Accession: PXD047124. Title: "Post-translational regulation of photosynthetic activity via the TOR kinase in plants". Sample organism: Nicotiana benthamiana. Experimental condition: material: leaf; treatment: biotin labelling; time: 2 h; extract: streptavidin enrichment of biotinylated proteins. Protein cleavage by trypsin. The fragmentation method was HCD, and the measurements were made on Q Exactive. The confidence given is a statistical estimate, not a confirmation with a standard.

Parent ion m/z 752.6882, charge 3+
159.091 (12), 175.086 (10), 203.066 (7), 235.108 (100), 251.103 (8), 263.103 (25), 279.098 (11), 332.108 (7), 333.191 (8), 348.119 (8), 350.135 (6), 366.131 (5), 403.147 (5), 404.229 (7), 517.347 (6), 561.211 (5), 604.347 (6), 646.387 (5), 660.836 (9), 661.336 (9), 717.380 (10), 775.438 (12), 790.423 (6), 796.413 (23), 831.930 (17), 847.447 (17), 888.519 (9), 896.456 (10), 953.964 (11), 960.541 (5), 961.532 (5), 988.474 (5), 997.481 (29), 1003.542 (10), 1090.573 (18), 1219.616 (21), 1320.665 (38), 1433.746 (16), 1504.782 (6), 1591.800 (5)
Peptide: DFSDEASALTESDIEETLRK (firm, 99%)
Mods: none
Formula: C94H150N24O40
Monoisotopic mass: 2255.0441 Da
Mass error: -0.6 ppm
Matched intensity: 78%
Bond coverage: 15 of 19
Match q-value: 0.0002
Residues the ladder does not order: D1-F2, T17-K20
Matched peaks: int(SD) (203.066), a2 (235.108), b2 (263.103), int(SDE) (332.108), b3 (350.135), int(SDEA) (403.147), y4 (517.347), y5 (646.387), y11++ (660.836), y11++ isotope (661.336), y12++ (717.380), y6 (775.438), y14++ (796.413), y15++ (831.930), y7 (888.519), y16++ (896.456), y17++ (953.964), y18-H2O++ (988.474), y18++ (997.481), y8 (1003.542), y9 (1090.573), y10 (1219.616), y11 (1320.665), y12 (1433.746), y13 (1504.782)